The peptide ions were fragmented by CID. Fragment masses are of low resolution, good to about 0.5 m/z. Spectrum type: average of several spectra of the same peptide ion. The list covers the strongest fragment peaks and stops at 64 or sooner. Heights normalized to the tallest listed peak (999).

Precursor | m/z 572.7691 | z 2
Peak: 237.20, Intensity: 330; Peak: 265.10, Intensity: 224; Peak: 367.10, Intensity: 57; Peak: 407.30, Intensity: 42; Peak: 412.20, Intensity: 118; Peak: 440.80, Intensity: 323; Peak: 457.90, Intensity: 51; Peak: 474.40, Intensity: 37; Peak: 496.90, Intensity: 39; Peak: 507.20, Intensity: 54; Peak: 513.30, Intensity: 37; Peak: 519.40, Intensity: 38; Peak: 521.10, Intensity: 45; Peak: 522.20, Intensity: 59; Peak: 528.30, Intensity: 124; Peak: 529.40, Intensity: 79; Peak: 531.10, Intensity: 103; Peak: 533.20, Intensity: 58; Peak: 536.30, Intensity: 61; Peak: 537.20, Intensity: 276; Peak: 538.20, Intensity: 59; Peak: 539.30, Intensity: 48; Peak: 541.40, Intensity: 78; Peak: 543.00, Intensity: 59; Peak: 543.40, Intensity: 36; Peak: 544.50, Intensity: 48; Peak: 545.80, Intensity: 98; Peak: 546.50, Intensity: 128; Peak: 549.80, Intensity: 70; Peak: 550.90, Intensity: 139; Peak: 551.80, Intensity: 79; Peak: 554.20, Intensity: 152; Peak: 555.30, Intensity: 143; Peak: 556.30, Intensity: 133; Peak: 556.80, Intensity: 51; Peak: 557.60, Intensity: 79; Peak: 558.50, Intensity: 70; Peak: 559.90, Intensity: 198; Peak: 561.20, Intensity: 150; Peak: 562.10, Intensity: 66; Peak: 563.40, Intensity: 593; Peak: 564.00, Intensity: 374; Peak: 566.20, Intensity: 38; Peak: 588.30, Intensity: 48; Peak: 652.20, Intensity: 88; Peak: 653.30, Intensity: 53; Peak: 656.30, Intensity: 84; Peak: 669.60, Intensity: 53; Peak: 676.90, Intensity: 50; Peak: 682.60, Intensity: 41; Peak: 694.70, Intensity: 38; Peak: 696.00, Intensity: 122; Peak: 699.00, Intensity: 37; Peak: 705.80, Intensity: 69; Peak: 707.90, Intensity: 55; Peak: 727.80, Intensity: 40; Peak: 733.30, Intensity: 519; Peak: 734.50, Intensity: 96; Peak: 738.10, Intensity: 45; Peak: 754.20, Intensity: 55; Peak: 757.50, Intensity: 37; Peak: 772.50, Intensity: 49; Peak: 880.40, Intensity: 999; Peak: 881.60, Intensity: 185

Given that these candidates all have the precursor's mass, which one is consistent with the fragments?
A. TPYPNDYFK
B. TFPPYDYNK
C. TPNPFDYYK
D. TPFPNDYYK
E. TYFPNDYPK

TYFPNDYPK (E). Totals of matched b and y ions: 1 for A, 2 for B, 3 for C, 3 for D and 9 for E.

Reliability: 0.90
Peak annotations: {"237.20": "a2", "265.10": "b2", "407.30": "y3", "412.20": "b3", "440.80": "y7++", "563.40": "precursor-H2O++", "733.30": "y6", "880.40": "y7", "881.60": "y7 iso1"}